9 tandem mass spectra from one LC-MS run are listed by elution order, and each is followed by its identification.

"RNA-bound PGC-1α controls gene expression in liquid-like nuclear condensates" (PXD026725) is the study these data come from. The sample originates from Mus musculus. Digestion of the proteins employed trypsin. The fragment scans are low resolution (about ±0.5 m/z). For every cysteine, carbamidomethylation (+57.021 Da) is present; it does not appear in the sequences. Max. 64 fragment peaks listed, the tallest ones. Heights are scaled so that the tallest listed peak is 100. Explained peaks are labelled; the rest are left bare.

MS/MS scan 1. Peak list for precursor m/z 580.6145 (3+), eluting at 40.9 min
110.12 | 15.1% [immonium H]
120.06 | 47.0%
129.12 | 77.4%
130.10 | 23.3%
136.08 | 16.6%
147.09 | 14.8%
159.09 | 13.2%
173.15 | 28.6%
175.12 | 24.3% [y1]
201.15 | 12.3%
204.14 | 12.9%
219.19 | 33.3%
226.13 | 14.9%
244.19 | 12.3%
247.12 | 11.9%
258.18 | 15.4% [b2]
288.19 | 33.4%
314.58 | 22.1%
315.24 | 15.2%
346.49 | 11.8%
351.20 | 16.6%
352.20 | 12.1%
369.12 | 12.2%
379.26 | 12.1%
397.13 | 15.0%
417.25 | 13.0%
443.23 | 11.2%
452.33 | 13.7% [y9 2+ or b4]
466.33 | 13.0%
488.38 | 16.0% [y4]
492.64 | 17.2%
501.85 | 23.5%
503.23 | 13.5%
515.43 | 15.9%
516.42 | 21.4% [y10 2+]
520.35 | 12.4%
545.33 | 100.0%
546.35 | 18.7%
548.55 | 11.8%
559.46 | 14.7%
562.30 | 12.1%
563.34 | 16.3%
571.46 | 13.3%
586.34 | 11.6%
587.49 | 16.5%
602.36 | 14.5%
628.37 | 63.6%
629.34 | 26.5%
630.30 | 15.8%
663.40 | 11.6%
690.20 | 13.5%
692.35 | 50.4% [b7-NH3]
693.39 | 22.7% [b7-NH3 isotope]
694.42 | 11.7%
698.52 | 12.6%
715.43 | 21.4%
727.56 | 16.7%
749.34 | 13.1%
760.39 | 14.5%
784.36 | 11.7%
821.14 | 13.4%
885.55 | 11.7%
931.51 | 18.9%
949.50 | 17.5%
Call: KEHGVASQADSAAPSER - probable, 90%
Theoretical neutral mass: 1738.8234 Da

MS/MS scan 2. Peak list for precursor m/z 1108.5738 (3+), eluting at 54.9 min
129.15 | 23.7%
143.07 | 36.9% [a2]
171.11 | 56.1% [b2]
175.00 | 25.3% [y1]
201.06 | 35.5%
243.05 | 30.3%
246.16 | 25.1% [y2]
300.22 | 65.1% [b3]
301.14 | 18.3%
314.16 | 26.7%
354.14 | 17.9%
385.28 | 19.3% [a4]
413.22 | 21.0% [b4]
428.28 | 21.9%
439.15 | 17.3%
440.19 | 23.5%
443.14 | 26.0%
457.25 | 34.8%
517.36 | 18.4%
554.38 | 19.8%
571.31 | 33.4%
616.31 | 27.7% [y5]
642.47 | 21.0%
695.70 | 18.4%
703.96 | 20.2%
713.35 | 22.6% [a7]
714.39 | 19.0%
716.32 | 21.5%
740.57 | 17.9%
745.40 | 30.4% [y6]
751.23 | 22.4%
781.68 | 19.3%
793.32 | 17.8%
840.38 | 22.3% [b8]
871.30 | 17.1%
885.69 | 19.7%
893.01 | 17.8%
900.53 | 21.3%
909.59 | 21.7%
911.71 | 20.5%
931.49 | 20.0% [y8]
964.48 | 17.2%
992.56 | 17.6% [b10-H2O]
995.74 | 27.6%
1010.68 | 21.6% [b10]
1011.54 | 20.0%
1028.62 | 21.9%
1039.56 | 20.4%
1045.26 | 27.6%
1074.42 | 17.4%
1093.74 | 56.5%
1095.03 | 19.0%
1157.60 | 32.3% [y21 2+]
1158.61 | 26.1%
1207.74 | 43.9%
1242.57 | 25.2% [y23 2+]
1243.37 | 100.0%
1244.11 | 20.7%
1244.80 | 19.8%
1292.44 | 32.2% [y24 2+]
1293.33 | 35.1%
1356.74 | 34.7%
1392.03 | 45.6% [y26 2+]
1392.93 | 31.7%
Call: VAELEAQVAVEPVRAGEKEATSQSVEQLEAR - probable, 90%
Theoretical neutral mass: 3322.7005 Da

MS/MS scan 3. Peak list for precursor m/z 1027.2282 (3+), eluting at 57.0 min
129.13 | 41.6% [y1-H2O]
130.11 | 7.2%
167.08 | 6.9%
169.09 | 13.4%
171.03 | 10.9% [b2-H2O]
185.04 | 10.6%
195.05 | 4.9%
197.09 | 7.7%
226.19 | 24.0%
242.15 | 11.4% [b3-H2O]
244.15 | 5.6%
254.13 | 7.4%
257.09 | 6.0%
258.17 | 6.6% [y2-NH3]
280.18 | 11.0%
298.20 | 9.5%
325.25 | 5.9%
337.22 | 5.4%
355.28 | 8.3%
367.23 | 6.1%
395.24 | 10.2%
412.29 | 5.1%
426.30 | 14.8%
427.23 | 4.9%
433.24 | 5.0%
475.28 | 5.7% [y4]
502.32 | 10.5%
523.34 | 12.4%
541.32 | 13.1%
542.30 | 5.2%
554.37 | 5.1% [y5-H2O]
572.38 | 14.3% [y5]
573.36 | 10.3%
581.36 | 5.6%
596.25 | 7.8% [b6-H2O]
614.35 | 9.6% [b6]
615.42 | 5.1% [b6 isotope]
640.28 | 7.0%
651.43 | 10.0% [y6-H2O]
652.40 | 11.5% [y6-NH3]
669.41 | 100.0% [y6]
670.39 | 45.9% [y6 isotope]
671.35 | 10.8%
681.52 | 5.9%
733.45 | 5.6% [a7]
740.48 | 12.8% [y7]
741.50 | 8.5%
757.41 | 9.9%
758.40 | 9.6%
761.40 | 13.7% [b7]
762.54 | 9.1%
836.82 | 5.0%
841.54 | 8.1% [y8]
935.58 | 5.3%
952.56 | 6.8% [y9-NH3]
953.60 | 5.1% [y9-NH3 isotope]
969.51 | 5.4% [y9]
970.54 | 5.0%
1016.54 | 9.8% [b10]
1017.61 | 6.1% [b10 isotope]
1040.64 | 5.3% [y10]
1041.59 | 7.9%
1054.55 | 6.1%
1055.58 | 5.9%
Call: TSAPKEFPASPSIKPVTTSLAQTAPPSLQK - probable, 90%
Theoretical neutral mass: 3078.6601 Da

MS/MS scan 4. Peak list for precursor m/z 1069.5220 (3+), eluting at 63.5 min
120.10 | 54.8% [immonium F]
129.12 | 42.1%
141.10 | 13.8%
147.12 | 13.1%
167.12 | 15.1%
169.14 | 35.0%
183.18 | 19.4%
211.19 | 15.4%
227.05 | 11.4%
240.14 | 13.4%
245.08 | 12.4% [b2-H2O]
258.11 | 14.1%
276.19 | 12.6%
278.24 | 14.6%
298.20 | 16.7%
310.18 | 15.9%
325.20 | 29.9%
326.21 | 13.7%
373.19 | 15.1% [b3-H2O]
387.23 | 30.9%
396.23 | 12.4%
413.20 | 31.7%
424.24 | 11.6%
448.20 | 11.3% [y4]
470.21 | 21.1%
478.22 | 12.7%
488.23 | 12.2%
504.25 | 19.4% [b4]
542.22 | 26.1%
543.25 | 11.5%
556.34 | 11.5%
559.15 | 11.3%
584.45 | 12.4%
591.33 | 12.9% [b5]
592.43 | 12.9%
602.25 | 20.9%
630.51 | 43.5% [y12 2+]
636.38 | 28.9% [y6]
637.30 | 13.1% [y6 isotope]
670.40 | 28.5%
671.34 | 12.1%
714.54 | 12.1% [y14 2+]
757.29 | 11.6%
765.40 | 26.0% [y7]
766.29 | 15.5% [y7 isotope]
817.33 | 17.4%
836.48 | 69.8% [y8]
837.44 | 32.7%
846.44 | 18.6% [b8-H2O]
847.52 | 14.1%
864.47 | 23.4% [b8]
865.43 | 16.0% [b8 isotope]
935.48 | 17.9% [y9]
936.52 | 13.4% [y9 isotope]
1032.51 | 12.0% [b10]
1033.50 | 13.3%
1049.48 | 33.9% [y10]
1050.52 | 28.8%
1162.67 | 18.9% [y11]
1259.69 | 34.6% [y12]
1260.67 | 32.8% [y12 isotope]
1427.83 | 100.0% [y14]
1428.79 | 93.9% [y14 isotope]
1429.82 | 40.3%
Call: DFKLSDASPAEDEQFVPAPLNVAETSSSVR - probable, 90%
Theoretical neutral mass: 3205.5415 Da

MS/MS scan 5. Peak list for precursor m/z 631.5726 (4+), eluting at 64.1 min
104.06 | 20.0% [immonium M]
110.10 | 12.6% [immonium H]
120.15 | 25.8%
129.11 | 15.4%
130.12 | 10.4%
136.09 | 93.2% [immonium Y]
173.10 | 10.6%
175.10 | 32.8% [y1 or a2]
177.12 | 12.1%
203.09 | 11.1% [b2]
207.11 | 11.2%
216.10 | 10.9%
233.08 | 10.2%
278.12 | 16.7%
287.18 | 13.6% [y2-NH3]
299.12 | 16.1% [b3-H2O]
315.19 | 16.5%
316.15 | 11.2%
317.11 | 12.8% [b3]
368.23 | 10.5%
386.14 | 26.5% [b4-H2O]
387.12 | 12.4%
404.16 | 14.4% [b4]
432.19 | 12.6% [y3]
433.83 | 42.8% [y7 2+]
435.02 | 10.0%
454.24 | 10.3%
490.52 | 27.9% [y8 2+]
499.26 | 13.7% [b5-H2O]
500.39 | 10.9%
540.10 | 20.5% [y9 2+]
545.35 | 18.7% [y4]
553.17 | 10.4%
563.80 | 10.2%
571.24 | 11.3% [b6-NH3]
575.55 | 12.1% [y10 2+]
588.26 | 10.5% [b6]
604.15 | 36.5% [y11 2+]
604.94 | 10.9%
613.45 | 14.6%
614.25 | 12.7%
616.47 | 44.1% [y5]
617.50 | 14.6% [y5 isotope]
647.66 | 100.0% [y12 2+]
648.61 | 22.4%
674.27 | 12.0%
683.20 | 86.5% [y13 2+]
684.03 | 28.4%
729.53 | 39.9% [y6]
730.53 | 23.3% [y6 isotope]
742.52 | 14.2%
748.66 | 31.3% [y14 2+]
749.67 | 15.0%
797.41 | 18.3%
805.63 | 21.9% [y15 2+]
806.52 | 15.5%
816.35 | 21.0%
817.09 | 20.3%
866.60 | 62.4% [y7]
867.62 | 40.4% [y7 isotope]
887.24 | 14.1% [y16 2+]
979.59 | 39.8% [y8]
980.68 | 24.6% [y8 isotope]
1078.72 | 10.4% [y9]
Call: DSNSLAYYNMASGAVIHLALKER - secure, 99%
Theoretical neutral mass: 2522.2588 Da

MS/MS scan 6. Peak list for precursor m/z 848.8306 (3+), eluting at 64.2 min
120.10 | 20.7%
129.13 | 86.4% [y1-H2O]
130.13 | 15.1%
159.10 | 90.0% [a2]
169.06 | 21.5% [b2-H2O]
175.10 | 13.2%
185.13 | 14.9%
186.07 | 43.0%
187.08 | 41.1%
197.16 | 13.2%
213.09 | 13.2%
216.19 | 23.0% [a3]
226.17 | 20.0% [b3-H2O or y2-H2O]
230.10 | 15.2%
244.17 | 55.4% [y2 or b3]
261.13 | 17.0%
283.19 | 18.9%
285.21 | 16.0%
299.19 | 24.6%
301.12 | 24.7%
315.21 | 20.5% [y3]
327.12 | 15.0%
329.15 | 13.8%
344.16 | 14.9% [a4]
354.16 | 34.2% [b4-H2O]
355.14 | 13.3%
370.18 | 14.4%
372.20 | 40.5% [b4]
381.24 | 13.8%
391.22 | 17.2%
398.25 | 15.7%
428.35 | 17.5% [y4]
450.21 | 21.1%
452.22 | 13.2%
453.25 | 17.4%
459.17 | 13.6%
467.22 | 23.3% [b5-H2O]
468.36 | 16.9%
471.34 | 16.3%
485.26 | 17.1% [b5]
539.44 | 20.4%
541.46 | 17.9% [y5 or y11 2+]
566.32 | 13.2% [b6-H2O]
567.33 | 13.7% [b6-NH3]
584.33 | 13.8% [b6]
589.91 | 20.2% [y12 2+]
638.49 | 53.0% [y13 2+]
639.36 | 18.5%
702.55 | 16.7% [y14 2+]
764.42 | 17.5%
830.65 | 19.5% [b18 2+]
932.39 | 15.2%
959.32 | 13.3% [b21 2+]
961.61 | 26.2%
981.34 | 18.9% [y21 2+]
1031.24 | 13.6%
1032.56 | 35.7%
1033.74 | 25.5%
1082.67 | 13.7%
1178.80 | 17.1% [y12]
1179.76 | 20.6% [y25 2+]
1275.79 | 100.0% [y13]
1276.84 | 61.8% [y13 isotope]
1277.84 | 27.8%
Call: SVGQLVVSAAAASKPPPVASVSILAPK - secure, 99%
Theoretical neutral mass: 2543.4687 Da

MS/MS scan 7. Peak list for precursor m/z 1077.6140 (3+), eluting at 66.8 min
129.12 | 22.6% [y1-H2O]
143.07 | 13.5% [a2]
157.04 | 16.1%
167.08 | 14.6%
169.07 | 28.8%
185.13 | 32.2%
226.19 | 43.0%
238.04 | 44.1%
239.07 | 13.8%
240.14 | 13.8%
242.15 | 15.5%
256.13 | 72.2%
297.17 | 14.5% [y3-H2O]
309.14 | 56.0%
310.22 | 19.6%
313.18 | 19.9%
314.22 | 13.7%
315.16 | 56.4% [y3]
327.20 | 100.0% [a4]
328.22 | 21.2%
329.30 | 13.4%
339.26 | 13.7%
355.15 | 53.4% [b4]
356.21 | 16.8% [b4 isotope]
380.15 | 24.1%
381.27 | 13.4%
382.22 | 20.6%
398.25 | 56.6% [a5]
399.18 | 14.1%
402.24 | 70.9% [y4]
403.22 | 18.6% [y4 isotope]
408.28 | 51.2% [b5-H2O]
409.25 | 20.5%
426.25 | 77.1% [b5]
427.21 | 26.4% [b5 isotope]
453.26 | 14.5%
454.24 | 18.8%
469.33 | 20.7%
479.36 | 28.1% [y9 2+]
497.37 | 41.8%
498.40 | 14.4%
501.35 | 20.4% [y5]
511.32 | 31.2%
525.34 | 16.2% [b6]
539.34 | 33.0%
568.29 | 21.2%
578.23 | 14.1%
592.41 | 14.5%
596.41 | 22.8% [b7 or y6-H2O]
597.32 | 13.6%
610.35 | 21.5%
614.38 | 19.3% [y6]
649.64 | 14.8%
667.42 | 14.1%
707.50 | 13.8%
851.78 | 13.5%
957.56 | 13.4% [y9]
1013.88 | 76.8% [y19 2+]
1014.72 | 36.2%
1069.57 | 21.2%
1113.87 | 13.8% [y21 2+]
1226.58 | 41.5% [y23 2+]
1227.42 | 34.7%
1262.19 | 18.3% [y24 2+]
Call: GLPSAVALAPQTVPVEKDTSKAIETLLVSPAK - probable, 90%
Theoretical neutral mass: 3229.8173 Da

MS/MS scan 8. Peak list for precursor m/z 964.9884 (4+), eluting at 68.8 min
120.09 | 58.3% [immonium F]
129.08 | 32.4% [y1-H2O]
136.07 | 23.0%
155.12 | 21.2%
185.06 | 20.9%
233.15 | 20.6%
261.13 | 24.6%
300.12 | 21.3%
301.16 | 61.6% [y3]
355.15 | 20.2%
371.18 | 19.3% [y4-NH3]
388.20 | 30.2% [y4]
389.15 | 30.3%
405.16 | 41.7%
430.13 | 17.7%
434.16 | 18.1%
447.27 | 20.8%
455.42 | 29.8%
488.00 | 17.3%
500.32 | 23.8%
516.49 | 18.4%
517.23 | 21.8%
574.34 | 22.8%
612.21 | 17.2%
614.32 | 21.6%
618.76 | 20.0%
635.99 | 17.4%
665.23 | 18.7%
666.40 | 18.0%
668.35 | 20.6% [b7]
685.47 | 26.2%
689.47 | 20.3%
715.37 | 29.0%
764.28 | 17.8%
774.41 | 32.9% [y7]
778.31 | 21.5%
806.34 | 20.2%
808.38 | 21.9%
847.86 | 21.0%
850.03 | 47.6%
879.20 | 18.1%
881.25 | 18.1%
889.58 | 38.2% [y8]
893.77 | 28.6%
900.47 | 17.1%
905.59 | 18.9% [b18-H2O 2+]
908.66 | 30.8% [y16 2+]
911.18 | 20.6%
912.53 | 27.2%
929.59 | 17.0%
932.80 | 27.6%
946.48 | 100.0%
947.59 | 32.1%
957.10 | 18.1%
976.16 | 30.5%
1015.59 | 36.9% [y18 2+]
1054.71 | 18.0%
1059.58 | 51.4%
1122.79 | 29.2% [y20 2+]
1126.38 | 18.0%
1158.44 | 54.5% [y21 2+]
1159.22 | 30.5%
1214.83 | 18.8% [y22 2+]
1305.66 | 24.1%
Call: TGPPGEEAQVTSQFIADVVDNSQVIKKEDLCISPGK - probable, 90%
Theoretical neutral mass: 3855.9200 Da

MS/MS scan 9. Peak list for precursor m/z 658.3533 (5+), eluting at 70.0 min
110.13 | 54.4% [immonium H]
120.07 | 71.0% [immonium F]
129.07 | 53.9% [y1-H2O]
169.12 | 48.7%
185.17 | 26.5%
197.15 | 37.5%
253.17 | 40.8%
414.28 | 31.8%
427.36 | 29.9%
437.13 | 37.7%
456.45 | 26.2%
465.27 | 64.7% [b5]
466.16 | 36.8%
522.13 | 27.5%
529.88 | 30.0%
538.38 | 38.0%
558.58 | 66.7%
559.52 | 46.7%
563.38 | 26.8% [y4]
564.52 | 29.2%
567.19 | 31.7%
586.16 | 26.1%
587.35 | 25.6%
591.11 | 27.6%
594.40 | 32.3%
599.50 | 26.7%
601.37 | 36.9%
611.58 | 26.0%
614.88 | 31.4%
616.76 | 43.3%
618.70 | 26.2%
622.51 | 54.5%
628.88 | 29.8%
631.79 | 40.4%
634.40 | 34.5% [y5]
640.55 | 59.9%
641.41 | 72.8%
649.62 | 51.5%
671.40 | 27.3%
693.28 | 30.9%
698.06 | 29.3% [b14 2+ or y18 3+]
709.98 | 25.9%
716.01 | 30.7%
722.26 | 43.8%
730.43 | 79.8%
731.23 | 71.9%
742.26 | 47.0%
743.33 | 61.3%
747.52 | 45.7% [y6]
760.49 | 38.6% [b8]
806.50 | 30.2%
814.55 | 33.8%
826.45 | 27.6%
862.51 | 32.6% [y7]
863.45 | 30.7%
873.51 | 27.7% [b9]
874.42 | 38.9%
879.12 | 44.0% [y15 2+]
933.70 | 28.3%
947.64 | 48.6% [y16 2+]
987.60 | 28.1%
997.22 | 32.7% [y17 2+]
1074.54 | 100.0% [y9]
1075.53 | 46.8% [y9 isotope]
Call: AAHANPPTLLLPVVHMLEGHDPDDLAFLRK - probable, 90%
Theoretical neutral mass: 3286.7285 Da